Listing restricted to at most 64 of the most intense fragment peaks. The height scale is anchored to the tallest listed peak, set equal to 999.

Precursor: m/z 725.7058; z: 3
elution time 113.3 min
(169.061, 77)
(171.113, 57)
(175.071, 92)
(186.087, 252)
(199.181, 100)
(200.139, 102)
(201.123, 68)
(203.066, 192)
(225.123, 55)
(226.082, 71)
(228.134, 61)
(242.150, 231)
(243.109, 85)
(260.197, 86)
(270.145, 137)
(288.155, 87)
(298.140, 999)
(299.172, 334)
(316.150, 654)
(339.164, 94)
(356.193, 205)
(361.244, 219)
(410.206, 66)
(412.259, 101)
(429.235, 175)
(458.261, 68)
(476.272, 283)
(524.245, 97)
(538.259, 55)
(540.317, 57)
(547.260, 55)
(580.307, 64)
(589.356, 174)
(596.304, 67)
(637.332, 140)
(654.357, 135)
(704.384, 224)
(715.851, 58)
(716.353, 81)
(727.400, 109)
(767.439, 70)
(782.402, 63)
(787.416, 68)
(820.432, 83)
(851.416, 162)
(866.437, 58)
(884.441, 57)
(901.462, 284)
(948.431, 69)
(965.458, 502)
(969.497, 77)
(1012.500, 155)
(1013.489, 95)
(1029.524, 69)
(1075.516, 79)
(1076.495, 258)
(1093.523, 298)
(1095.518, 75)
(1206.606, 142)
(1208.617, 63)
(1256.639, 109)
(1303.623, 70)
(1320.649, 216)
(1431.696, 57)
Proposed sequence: DSILGQLQNLQNM[Oxidation]DLDTIK
Reliability: confident
Alternative assignments: none
Chemical formula: C91H155N25O34S
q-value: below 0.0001
Protein: Complexin-4 (Cplx4, Q80WM3)
Location: 121-139
Species: Mus musculus
Fragment ions:
m/z 171.11: int LG
m/z 175.07: a2
m/z 186.09: int GQ
m/z 200.14: int NL-CO
m/z 201.12: int SI
m/z 203.07: b2
m/z 228.13: int NL
m/z 242.15: int QL
m/z 243.11: int QN
m/z 260.20: y2
m/z 288.16: a3
m/z 298.14: b3-H2O
m/z 299.17: int LGQ
m/z 316.15: b3
m/z 356.19: int LQN
m/z 361.24: y3
m/z 412.26: int ILGQ
m/z 429.24: b4
m/z 458.26: y4-H2O
m/z 476.27: y4
m/z 538.26: y9-H2O++
m/z 547.26: y9++
m/z 589.36: y5
m/z 596.30: b6-H2O
m/z 704.38: y6
m/z 715.85: y12-H2O++
m/z 716.35: y12-H2O++ iso1
m/z 727.40: b7
m/z 787.42: y7-CH4SO
m/z 851.42: y7
m/z 901.46: y8-CH4SO
m/z 948.43: y8-NH3
m/z 965.46: y8
m/z 969.50: b9
m/z 1029.52: y9-CH4SO
m/z 1075.52: y9-H2O
m/z 1076.50: y9-NH3
m/z 1093.52: y9
m/z 1206.61: y10
m/z 1303.62: y11-NH3
m/z 1320.65: y11

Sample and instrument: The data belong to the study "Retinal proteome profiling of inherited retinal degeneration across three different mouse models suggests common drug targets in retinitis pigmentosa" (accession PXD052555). The specimen is from Mus musculus. Frozen retinas ground in liquid nitrogen, lysed in SDC buffer, reduced with TCEP, alkylated with chloroacetamide, digested with Lys-C and trypsin, desalted on C18; label-free DDA LC-MS/MS on Q Exactive, MaxQuant/MaxLFQ quantification. Experimental condition: material: retina; genotype: wild type; health: healthy; time: postnatal day 38; setting: dark rearing to postnatal day 28, then cyclic light rearing for 9 days; sex: female. The proteins underwent trypsin digestion. The peptide ions were fragmented by HCD; the mass spectrometer was Q Exactive.